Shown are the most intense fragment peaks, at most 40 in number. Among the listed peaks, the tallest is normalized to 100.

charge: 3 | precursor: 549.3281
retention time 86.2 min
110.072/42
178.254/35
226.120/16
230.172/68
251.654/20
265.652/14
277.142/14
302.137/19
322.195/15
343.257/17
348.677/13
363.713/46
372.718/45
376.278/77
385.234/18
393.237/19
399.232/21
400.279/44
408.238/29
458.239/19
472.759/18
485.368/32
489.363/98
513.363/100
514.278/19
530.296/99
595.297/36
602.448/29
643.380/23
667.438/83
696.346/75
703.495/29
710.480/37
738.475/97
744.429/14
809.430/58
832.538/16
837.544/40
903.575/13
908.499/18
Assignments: 110.072 imm. H | 226.120 internal PGA | 230.172 whole tag | 302.137 y3 | 343.257 b1 | 348.677 y6++ | 400.279 b2 | 458.239 y4 | 485.368 a3 | 513.363 b3 | 595.297 y5 | 667.438 b5 | 696.346 y6 | 710.480 a6 | 738.475 b6 | 809.430 y7 | 837.544 b7 | 908.499 y8
Matches:
* (tmt)-IGLPGAVLTHRPAD (0.99)
Molecular formula: C71[13C]4H125N20[15N]O20
Monoisotopic mass: 1644.9514 Da
Bonds covered: 10 of 13
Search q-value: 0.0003
Neutral mass: 1644.962 Da
Cleavage: one end was not made by the enzyme
Order taken from the database: P4-G5, P12-D14

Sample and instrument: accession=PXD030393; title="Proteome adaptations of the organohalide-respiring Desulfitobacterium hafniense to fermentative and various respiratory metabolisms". Derived from Desulfitobacterium hafniense DCB-2. Conditions of this sample: strain: DCB-2; material: cells; extract: OFF-Gel peptide fraction; fraction: 09. Peptides were produced with trypsin as the protease. Instrument: Orbitrap Fusion Lumos (fragmentation by HCD).